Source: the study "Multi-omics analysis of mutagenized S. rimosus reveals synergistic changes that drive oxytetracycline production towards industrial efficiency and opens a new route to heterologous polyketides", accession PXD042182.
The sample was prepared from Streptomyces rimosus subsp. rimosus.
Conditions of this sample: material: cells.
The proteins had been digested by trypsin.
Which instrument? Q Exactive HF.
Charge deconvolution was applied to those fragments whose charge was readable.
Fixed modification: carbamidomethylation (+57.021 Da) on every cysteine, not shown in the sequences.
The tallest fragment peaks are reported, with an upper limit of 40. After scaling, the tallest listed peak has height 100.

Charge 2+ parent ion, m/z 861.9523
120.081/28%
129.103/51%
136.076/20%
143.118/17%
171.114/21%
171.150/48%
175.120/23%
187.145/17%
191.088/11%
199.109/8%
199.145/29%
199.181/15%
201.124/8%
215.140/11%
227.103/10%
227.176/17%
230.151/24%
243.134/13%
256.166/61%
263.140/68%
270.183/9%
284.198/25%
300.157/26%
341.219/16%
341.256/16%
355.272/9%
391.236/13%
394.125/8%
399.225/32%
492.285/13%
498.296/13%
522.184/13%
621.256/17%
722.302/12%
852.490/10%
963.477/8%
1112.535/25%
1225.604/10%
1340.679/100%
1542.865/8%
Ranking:
#1 VVGLEIGADDYVTKPF	fairly high, 90%
Mods: none
Monoisotopic mass: 1721.8876 Da
Precursor mass error: +1.4 ppm
Cleavages seen: 7 of 15
Protein match: Sensory transduction protein RegX3 (regX1, A0ABY3Z1A2)
Species: Streptomyces rimosus
Measured neutral mass: 1721.890 Da
Termini: one end was not made by the enzyme
Order taken from the database: L4-E5, G7-V12, P15-F16
Annotation: 263.140 y(2), 256.166 b(3), 171.150 a(2), 399.225 internal VGLE, 199.145 b(2), 120.081 immonium F, 300.157 internal GLE, 1112.535 y(10), 136.076 immonium Y, 492.285 y(4), 391.236 y(3), 498.296 b(5), 1225.604 y(11), 270.183 internal VGL, 394.125 internal DDY